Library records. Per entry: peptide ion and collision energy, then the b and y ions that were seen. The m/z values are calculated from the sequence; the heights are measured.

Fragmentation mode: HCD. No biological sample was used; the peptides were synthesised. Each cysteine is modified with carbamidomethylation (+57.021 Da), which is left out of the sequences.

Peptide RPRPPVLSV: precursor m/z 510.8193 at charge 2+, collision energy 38
[
118.086 / 20% y1
205.118 / 74% y2
254.161 / 24% b2
302.688 / 9% b5^2+
318.202 / 4% y3
352.222 / 39% b6^2+
408.764 / 40% b7^2+
410.262 / 13% b3
452.280 / 28% b8^2+
514.324 / 5% y5
611.376 / 54% y6
703.436 / 14% b6
767.477 / 7% y7
816.520 / 11% b7
864.530 / 100% y8
]

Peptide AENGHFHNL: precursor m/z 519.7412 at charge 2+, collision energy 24
[
132.102 / 2% y1
201.087 / 28% b2
246.145 / 29% y2
315.130 / 6% b3
334.169 / 3% y5^2+
362.680 / 3% y6^2+
372.151 / 4% b4
397.172 / 15% b7^2+
419.701 / 70% y7^2+
454.194 / 100% b8^2+
484.223 / 20% y8^2+
509.210 / 14% b5
530.272 / 18% y4
656.279 / 9% b6
667.331 / 12% y5
724.353 / 18% y6
793.338 / 43% b7
838.395 / 45% y7
907.381 / 2% b8
967.438 / 2% y8
]

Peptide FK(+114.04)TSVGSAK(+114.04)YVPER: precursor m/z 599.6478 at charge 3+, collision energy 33
[
175.119 / 17% y1
201.111 / 2% y3^2+
304.162 / 2% y2
390.214 / 10% b2
401.214 / 91% y3
453.246 / 8% y6^2+
488.764 / 3% y7^2+
491.261 / 8% b3
500.283 / 47% y4
532.280 / 2% y8^2+
560.791 / 1% y9^2+
567.799 / 2% b9^2+
578.293 / 4% b4
610.325 / 1% y10^2+
663.346 / 100% y5
677.362 / 10% b5
704.365 / 3% y12^2+
734.383 / 5% b6
821.415 / 6% b7
892.452 / 9% b8
905.484 / 14% y6
976.521 / 5% y7
1063.553 / 4% y8
1120.575 / 8% y9
1134.590 / 2% b9
1219.643 / 1% y10
]

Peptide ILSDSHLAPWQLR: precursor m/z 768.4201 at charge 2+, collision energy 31
[
175.119 / 21% y1
227.175 / 12% b2
288.203 / 4% y2
314.207 / 2% b3
416.262 / 6% y3
510.791 / 13% y8^2+
554.307 / 8% y9^2+
602.341 / 3% y4
611.820 / 7% y10^2+
653.325 / 26% b6
655.336 / 25% y11^2+
699.394 / 87% y5
711.878 / 17% y12^2+
766.409 / 21% b7
770.431 / 100% y6
837.446 / 16% b8
883.515 / 59% y7
1020.574 / 21% y8
1107.606 / 12% y9
1120.579 / 3% b10
1222.633 / 5% y10
1309.665 / 25% y11
]

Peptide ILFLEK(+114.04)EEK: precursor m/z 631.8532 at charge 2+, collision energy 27
[
147.113 / 4% y1
227.175 / 50% b2
276.155 / 4% y2
374.244 / 17% b3
405.198 / 4% y3
445.235 / 2% y6^2+
487.328 / 2% b4
518.769 / 37% y7^2+
575.311 / 14% y8^2+
616.370 / 2% b5
647.336 / 13% y4
776.378 / 31% y5
858.508 / 1% b6
889.463 / 38% y6
987.551 / 2% b7
1036.531 / 100% y7
1116.594 / 2% b8
1149.615 / 13% y8
]

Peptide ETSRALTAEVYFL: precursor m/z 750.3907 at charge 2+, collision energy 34
[
132.102 / 5% y1
279.170 / 55% y2
380.203 / 1% b7^2+
415.722 / 4% b8^2+
442.234 / 2% y3
474.231 / 3% b4
480.243 / 13% b9^2+
529.777 / 2% b10^2+
545.268 / 2% b5
658.352 / 6% b6
741.382 / 5% y6
759.400 / 5% b7
830.437 / 14% b8
959.479 / 100% b9
1058.548 / 68% b10
1221.611 / 41% b11
1368.679 / 2% b12
]

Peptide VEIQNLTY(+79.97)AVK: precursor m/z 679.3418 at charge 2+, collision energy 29
[
147.113 / 14% y1
229.118 / 100% b2
246.181 / 4% y2
317.218 / 7% y3
342.202 / 15% b3
470.261 / 5% b4
508.744 / 12% y8^2+
560.248 / 17% y4
565.286 / 31% y9^2+
584.304 / 4% b5
629.808 / 2% y10^2+
661.296 / 52% y5
697.388 / 4% b6
774.380 / 32% y6
888.423 / 97% y7
1016.481 / 12% y8
1112.502 / 4% b9
1129.565 / 51% y9
1258.608 / 5% y10
]

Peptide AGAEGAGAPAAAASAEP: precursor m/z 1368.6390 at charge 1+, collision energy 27
[
457.204 / 7% b6
514.226 / 11% b7
585.263 / 68% b8
682.315 / 10% b9
753.353 / 30% b10
784.384 / 100% y9
824.390 / 67% b11
895.427 / 59% b12
966.464 / 52% b13
1040.501 / 9% y13
1053.496 / 21% b14
1124.533 / 23% b15
1253.576 / 94% b16
]

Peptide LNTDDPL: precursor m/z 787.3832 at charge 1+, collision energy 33
[
228.134 / 46% b2
229.155 / 100% y2
329.182 / 9% b3
344.182 / 16% y3
444.209 / 10% b4
559.236 / 12% b5
]

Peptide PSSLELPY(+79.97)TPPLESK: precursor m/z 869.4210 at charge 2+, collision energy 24
[
147.113 / 2% y1
234.145 / 7% y2
272.124 / 4% b3
363.187 / 3% y3
385.208 / 6% b4
514.251 / 31% b5
556.257 / 5% y9^2+
612.799 / 3% y10^2+
627.335 / 58% b6
670.377 / 23% y6
724.388 / 1% b7
771.425 / 3% y7
967.417 / 2% b8
1014.454 / 3% y8
1068.465 / 11% b9
1111.507 / 100% y9
1224.591 / 30% y10
1353.634 / 7% y11
1375.655 / 1% b12
1504.697 / 3% b13
]

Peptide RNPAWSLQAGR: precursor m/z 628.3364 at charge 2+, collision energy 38
[
175.119 / 39% y1
232.140 / 3% y2
271.151 / 40% b2
303.178 / 11% y3
356.680 / 2% b6^2+
431.236 / 10% y4
439.241 / 14% b4
493.264 / 2% y9^2+
544.320 / 10% y5
625.320 / 13% b5
631.352 / 23% y6
712.353 / 31% b6
817.432 / 32% y7
825.437 / 26% b7
888.469 / 20% y8
953.495 / 15% b8
985.521 / 100% y9
1024.532 / 5% b9
1081.554 / 11% b10
1099.564 / 53% y10
]

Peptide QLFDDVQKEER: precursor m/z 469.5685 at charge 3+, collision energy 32
[
175.119 / 24% y1
242.150 / 4% b2
281.153 / 7% y4^2+
304.162 / 50% y2
345.182 / 10% y5^2+
394.717 / 34% y6^2+
433.204 / 55% y3
452.230 / 58% y7^2+
509.744 / 98% y8^2+
561.299 / 88% y4
583.278 / 100% y9^2+
619.272 / 1% b5
639.820 / 6% y10^2+
689.358 / 71% y5
788.426 / 16% y6
903.453 / 16% y7
1018.480 / 14% y8
]

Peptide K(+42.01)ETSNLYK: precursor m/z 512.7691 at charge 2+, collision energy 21
[
147.113 / 18% y1
300.155 / 48% b2
310.176 / 20% y2
401.203 / 8% b3
423.260 / 3% y3
537.303 / 4% y4
602.278 / 3% b5
624.335 / 13% y5
715.362 / 13% b6
725.383 / 100% y6
854.425 / 27% y7
878.425 / 8% b7
]

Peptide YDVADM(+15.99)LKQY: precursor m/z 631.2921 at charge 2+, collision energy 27
[
182.081 / 22% y1
279.098 / 100% b2
310.140 / 15% y2
378.166 / 31% b3
438.235 / 22% y3
442.713 / 1% y7^2+
449.203 / 6% b4
492.247 / 8% y8^2+
540.755 / 6% b9^2+
551.319 / 8% y4
564.230 / 5% b5
698.354 / 14% y5
711.265 / 9% b6
813.381 / 33% y6
824.349 / 14% b7
884.418 / 59% y7
952.444 / 13% b8
983.487 / 36% y8
1080.503 / 15% b9
1098.514 / 22% y9
]